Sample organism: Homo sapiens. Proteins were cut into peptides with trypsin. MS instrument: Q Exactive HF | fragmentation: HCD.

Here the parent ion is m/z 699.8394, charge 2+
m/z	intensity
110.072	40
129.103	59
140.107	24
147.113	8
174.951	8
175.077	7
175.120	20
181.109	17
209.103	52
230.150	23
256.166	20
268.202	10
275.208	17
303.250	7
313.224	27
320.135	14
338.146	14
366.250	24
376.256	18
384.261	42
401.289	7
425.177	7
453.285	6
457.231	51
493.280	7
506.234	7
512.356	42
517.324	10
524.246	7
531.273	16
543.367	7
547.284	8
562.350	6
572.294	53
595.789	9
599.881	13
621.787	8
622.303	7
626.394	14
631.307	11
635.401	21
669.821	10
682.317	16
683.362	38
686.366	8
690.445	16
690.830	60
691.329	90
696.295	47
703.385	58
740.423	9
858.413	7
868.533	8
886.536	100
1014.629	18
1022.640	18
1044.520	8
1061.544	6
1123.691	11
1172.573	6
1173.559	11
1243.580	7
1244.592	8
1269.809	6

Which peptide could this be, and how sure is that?
HAESVGDGERVSR
Match confidence: 99%

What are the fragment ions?
175.120	y1 +R
517.324	y4 +RVS
703.385	y6 +GE
1061.544	y10
531.273	y10^2
595.789	y11^2 +E
631.307	y12^2 +A
209.103	b2 +HA
338.146	b3 +E
425.177	b4 +S
524.246	b5 +V
696.295	b7 +GD
686.366	y6-NH3
858.413	y8-NH3
1044.520	y10-NH3
1172.573	y11-H2O
1173.559	y11-NH3
1243.580	y12-H2O
1244.592	y12-NH3
622.303	y12-H2O^2
320.135	b3-H2O
506.234	b5-H2O
181.109	a2
690.830	precursor-H2O^2
691.329	precursor-NH3^2
110.072	immonium H

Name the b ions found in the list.
b2, b3, b4, b5 and b7.